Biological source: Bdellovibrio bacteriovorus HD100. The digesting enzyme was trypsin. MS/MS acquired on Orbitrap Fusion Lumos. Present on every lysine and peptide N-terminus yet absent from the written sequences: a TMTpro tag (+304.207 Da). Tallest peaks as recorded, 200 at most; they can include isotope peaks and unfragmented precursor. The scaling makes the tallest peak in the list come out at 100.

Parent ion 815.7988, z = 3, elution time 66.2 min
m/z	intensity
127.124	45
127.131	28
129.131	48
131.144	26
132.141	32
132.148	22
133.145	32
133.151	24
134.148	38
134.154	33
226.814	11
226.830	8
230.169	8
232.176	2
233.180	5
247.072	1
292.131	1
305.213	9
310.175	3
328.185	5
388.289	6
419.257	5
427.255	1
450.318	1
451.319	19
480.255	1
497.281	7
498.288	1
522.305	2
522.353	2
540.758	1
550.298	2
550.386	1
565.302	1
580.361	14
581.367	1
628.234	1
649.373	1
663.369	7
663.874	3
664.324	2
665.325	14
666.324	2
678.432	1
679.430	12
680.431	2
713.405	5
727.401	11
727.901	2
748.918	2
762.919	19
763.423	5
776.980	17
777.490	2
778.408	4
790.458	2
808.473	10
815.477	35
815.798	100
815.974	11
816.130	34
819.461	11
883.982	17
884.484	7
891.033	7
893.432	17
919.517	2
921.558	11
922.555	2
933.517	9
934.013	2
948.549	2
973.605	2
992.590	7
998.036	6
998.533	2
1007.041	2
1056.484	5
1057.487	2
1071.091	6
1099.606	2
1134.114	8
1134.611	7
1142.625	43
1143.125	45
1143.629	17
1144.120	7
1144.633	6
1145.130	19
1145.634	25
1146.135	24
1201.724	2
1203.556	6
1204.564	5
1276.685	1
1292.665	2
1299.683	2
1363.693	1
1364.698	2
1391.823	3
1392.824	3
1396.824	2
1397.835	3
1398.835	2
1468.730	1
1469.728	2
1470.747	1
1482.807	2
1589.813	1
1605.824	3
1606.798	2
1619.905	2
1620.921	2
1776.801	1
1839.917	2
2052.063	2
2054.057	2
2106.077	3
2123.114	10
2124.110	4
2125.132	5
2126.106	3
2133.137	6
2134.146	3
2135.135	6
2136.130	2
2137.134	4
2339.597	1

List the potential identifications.
NMDIDKQALEVEK
Confidence: very high, 99%

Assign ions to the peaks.
m/z 451.319: y(1) +K
m/z 580.361: y(2) +E
m/z 679.430: y(3) +V
m/z 808.473: y(4) +E
m/z 921.558: y(5) +L
m/z 992.590: y(6) +A
m/z 776.980: y(8)++ +KQ
m/z 891.033: y(10)++ +ID
m/z 948.549: y(11)++ +D
m/z 419.257: b(1) +N
m/z 550.298: b(2) +M
m/z 665.325: b(3) +D
m/z 778.408: b(4) +I
m/z 893.432: b(5) +D
m/z 663.369: b(6)++ +K
m/z 727.401: b(7)++ +Q
m/z 762.919: b(8)++ +A
m/z 819.461: b(9)++ +L
m/z 883.982: b(10)++ +E
m/z 933.517: b(11)++ +V
m/z 998.036: b(12)++ +E
m/z 790.458: y(4)-H2O
m/z 1619.905: b(9)-H2O
m/z 522.305: a(2)
m/z 815.798: prec+++
m/z 247.072: internal-MD
m/z 305.213: whole tag
m/z 127.124: reporter
m/z 127.131: reporter
m/z 129.131: reporter
m/z 131.144: reporter
m/z 132.141: reporter
m/z 132.148: reporter
m/z 133.145: reporter
m/z 133.151: reporter
m/z 134.148: reporter
m/z 134.154: reporter
m/z 581.367: y(2) 13C
m/z 663.874: b(6)++ 13C
m/z 666.324: b(3) 13C
m/z 680.431: y(3) 13C
m/z 727.901: b(7)++ 13C
m/z 763.423: b(8)++ 13C
m/z 816.130: prec+++ 13C
m/z 884.484: b(10)++ 13C
m/z 922.555: y(5) 13C
m/z 934.013: b(11)++ 13C
m/z 998.533: b(12)++ 13C
m/z 1620.921: b(9)-H2O 13C

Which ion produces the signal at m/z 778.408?
m/z 778.408, ion b(4), the first 4 residues (NMDI), charge 1+.

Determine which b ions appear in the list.
b1, b2, b3, b4, b5, b6, b7, b8, b9, b10, b11 and b12.